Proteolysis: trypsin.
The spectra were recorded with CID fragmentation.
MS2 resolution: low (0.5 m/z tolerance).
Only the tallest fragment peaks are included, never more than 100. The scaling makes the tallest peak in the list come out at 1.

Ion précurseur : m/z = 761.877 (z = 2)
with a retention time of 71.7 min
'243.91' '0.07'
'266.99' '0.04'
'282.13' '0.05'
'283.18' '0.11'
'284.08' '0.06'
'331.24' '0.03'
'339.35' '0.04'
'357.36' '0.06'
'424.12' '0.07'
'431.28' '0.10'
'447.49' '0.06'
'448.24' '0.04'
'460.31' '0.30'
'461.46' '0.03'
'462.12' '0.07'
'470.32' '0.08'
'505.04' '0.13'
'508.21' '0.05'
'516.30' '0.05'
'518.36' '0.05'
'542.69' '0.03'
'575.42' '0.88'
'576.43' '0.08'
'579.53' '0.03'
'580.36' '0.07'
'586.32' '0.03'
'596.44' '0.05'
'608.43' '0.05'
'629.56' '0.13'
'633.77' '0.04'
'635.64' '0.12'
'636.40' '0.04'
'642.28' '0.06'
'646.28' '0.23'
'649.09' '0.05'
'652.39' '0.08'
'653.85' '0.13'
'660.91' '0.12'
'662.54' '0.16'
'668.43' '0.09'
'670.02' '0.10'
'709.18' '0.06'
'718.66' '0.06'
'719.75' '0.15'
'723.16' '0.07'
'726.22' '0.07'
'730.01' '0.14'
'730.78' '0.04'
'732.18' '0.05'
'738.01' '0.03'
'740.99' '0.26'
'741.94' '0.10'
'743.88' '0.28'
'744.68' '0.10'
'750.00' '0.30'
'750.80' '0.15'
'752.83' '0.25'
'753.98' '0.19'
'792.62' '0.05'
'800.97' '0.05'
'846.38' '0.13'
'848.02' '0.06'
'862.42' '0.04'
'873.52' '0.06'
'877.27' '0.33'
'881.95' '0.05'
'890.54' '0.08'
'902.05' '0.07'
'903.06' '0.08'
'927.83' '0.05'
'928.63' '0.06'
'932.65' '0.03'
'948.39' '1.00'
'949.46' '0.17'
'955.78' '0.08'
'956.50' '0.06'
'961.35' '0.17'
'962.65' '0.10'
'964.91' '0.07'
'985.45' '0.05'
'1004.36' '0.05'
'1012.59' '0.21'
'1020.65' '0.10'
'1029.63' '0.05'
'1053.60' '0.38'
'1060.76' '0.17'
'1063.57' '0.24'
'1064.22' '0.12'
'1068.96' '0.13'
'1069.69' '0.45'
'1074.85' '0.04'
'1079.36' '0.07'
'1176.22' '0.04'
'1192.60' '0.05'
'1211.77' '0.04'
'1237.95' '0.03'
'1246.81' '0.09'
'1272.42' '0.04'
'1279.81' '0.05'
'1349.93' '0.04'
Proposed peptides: {"DQLIYMIADPESK": "98%"}
Chemical formula: C67H107N15O23S | Calculated mass: 1521.7385 Da | Cleavages seen: 7 of 12 | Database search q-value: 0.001 | Measured neutral mass: 1521.739 Da
Fragment assignments:
  460.31 y(4)
  575.42 y(5)
  646.28 y(6)
  890.54 y(8)
  1053.60 y(9)
  1279.81 y(11)
  357.36 b(3)
  470.32 b(4)
  877.27 b(7)
  948.39 b(8)
  1063.57 b(9)
  873.52 y(8)-NH3
  339.35 b(3)-H2O
  752.83 precursor-H2O^2+
  461.46 y(4) M+1
  576.43 y(5) M+1
  949.46 b(8) M+1